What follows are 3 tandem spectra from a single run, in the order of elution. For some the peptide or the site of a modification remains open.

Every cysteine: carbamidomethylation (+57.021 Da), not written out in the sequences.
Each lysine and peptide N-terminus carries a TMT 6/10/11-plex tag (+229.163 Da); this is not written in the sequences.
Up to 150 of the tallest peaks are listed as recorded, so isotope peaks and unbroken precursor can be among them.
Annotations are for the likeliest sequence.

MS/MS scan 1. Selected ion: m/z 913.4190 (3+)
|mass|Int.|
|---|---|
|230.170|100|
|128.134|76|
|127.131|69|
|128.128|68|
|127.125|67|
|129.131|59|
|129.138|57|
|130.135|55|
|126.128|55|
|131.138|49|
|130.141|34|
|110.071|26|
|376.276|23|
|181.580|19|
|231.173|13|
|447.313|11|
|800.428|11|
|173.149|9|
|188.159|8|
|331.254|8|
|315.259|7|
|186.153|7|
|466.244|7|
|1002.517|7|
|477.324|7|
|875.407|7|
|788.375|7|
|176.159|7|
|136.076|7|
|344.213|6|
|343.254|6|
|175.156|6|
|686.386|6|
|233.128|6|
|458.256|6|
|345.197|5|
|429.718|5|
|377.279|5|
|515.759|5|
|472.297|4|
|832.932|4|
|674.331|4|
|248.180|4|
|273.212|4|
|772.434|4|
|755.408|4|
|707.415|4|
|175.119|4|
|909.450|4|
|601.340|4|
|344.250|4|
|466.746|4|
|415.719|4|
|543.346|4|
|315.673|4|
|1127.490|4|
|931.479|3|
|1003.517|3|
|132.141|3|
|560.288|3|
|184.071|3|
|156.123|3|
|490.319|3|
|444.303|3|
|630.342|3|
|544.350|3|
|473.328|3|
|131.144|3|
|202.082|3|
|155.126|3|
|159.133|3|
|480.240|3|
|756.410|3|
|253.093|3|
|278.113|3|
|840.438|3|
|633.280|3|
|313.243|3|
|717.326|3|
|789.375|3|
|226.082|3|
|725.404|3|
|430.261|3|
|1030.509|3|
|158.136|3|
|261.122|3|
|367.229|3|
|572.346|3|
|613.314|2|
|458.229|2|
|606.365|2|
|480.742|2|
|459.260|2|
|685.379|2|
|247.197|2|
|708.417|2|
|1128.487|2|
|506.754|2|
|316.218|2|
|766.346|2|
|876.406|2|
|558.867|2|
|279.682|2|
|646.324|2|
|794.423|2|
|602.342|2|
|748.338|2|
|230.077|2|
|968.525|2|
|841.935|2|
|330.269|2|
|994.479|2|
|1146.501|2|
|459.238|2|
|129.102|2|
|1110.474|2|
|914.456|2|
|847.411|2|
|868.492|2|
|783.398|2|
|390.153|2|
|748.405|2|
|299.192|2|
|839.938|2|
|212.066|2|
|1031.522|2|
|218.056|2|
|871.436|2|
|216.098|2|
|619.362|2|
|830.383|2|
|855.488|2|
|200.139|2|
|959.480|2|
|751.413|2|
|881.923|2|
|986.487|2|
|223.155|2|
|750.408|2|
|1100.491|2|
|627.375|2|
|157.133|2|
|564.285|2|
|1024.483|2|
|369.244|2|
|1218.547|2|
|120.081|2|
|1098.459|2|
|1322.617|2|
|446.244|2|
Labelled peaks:
376.28  y1
477.32  y2
606.37  y3
707.42  y4
968.53  y6
345.20  b1
446.24  b2
560.29  b3
674.33  b4
788.38  b5
875.41  b6
847.41  a6
110.07  imm. H
120.08  imm. F
136.08  imm. Y
230.17  intact tag
126.13  reporter ion
127.13  reporter ion
127.13  reporter ion
128.13  reporter ion
128.13  reporter ion
129.13  reporter ion
129.14  reporter ion
130.14  reporter ion
130.14  reporter ion
131.14  reporter ion
131.14  reporter ion
132.14  reporter ion iso1
231.17  intact tag iso1
377.28  y1 iso1
708.42  y4 iso1
789.38  b5 iso1
876.41  b6 iso1
Candidate: DTNNNSSSNHLNY(ph)NFTETK - 0.50; alternatively DTNNNSSS(ph)NHLNYNFTETK - 0.30; alternatively DTNNNSS(ph)SNHLNYNFTETK - 0.20
The doubt is over which residue is modified.

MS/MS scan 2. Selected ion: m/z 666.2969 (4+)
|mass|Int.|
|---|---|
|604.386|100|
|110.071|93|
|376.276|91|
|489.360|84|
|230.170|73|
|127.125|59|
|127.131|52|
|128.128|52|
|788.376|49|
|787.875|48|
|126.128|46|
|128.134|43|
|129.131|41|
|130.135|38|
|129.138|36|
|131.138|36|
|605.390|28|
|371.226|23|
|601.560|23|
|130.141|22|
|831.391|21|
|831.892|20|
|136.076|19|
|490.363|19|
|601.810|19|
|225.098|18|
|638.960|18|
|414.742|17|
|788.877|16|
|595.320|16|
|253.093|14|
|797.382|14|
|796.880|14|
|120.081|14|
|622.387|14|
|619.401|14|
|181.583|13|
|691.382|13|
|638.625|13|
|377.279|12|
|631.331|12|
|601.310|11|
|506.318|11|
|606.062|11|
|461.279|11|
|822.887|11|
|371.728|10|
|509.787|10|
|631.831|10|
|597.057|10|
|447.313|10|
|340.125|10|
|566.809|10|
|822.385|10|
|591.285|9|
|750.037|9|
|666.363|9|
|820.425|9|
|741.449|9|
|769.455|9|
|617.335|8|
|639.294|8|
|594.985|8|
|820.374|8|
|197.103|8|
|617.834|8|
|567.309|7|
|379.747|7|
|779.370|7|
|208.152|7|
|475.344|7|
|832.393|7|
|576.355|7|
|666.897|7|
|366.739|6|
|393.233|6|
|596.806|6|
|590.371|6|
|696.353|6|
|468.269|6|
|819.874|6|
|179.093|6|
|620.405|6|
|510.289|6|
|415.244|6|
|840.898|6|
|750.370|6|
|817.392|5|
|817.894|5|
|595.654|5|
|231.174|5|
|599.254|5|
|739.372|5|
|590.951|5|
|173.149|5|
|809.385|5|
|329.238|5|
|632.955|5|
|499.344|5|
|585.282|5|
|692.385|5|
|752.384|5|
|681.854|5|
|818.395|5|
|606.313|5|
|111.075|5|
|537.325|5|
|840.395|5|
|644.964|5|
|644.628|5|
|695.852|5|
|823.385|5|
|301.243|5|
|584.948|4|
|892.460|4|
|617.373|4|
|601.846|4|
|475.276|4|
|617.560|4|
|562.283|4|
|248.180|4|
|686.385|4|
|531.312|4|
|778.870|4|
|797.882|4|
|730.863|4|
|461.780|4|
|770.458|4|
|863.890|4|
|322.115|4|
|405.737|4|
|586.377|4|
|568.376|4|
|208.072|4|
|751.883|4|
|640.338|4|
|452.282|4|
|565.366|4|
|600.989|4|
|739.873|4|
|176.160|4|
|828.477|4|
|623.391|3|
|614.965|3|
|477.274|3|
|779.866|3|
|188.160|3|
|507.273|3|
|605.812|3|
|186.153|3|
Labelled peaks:
376.28  y1
489.36  y2
604.39  y3
741.45  y4
371.23  y4^2+
828.48  y5
414.74  y5^2+
586.38  y3-H2O
405.74  y5-H2O^2+
686.39  b4-NH3
322.12  internal DSH-H2O
340.13  internal DSH
110.07  imm. H
120.08  imm. F
136.08  imm. Y
230.17  intact tag
126.13  reporter ion
127.13  reporter ion
127.13  reporter ion
128.13  reporter ion
128.13  reporter ion
129.13  reporter ion
129.14  reporter ion
130.14  reporter ion
130.14  reporter ion
131.14  reporter ion
111.08  imm. H iso1
231.17  intact tag iso1
371.73  y4^2+ iso1
377.28  y1 iso1
415.24  y5^2+ iso1
490.36  y2 iso1
605.39  y3 iso1
Candidate: M(ox)RLGFY(ph)S(ph)NEESDSHDIK - 0.35; alternatively M(ox)RLGFY(ph)SNEES(ph)DSHDIK - 0.30; alternatively M(ox)RLGFYS(ph)NEES(ph)DSHDIK - 0.15
The doubt is over which residue is modified.

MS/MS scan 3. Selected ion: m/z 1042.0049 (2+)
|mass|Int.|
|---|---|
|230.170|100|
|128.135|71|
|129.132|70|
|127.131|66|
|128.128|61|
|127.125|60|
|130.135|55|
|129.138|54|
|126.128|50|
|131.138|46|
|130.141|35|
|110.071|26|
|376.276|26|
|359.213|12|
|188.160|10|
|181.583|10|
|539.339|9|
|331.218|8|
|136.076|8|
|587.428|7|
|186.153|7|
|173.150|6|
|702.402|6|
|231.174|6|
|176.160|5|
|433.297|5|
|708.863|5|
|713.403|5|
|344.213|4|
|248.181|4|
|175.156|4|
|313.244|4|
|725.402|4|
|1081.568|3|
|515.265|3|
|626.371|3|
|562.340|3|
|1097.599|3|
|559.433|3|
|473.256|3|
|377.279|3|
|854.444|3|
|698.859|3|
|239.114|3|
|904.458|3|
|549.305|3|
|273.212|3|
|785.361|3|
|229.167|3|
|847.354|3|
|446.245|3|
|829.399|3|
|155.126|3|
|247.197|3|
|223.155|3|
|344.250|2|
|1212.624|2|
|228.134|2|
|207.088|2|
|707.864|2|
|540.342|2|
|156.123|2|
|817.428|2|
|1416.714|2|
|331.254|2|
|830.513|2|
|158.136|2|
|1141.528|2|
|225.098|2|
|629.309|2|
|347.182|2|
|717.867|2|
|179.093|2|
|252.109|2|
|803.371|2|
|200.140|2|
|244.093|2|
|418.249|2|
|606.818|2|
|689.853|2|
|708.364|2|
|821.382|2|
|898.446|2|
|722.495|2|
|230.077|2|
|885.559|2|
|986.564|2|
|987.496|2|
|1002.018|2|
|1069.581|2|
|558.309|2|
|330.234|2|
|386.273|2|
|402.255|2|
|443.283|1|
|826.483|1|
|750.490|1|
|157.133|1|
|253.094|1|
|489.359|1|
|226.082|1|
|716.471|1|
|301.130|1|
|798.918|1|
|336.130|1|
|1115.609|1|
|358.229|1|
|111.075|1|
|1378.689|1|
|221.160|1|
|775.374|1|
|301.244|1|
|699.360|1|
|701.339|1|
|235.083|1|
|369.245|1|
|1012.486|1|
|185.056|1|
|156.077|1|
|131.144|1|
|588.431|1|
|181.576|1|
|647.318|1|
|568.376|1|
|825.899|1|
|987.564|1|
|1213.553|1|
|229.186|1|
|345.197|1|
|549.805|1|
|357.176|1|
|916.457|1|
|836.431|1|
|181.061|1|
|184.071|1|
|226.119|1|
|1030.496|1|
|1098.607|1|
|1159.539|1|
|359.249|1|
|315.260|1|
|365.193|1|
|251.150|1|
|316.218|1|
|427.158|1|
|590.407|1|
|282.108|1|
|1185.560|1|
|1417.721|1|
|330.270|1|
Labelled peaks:
376.28  y1
539.34  y2
626.37  y3
713.40  y4
826.48  y5
1069.58  y7
359.21  b1
446.25  b2
359.25  y1-NH3
515.27  b3-H3PO4
629.31  b4-H3PO4
803.37  b6-H3PO4
916.46  b7-H3PO4
1030.50  b8-H3PO4
1159.54  b9-H3PO4
331.22  a1
418.25  a2
136.08  imm. Y
230.17  intact tag
126.13  reporter ion
127.13  reporter ion
127.13  reporter ion
128.13  reporter ion
128.14  reporter ion
129.13  reporter ion
129.14  reporter ion
130.14  reporter ion
130.14  reporter ion
131.14  reporter ion
131.14  reporter ion
231.17  intact tag iso1
377.28  y1 iso1
540.34  y2 iso1
Candidate: ESS(ph)NSSINELSSYK - 0.50; alternatively ESSNS(ph)SINELSSYK - 0.30; alternatively ESSNSS(ph)INELSSYK - 0.15
The doubt is over which residue is modified.

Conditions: The sample was prepared from Plasmodium falciparum 3D7. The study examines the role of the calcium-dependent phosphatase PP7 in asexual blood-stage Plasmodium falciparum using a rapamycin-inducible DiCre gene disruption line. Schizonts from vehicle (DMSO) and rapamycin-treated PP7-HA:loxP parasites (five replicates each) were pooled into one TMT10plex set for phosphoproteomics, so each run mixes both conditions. Sample conditions: strain: 3D7 DiCre PP7-HA:loxP; material: schizonts (saponin-lysed parasite pellet); medium: RPMI 1640 with Albumax II in human erythrocytes; extract: SMOAC phosphopeptide enrichment, basic reversed-phase fractionation; tmt channels: vehicle (DMSO) vs rapamycin-induced PP7 disruption, 5 each; fraction: fraction 4. Proteins were proteolysed with trypsin. Fragmentation was carried out by HCD, with Orbitrap Eclipse as the instrument.